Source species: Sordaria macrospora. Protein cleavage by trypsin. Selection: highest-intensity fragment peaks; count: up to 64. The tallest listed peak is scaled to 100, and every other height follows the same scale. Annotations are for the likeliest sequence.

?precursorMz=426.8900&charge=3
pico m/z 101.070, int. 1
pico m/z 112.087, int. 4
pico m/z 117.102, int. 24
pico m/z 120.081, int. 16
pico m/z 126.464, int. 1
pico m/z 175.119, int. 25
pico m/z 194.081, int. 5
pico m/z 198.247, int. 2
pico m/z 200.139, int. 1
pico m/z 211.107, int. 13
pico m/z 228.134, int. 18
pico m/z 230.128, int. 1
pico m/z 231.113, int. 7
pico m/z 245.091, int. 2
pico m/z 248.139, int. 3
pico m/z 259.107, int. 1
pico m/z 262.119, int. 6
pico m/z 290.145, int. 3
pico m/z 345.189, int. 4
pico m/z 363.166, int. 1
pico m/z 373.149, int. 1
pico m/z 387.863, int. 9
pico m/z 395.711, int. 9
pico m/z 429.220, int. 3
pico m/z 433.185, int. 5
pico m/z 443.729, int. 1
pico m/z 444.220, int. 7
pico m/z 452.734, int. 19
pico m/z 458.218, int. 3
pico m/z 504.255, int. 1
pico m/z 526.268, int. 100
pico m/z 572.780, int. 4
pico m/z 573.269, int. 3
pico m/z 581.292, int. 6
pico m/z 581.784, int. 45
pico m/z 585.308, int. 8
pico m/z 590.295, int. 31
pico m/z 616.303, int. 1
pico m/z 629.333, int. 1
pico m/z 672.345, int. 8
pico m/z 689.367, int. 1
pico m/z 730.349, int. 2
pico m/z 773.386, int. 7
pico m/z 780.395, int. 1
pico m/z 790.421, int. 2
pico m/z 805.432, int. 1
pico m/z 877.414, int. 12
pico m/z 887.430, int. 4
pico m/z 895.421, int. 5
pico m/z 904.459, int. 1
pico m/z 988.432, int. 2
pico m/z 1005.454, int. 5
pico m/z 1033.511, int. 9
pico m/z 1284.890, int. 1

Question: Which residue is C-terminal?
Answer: That is arginine (R).

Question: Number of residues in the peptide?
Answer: 11 residues.

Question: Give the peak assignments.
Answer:
mz,ion
101.070,imm. Q
112.087,imm. R-17
120.081,imm. F
175.119,y1
200.139,a2
211.107,b2-17
228.134,b2
262.119,internal FN
290.145,y2
345.189,y6^2+
363.166,internal FNT
395.711,y7^2+
429.220,y3-17
443.729,y8-18^2+
444.220,y8-17^2+
452.734,y8^2+
526.268,y9^2+
573.269,b5-17
581.292,y10-18^2+
581.784,y10-17^2+
585.308,y5-17
590.295,b5
672.345,y6-17
689.367,y6
773.386,y7-17
790.421,y7
887.430,y8-17
904.459,y8
1033.511,y9-18

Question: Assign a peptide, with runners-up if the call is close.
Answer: VQFNTSGVRDR - secure

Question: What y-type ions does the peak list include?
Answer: y1, y2, y6, y7, y8 and y9.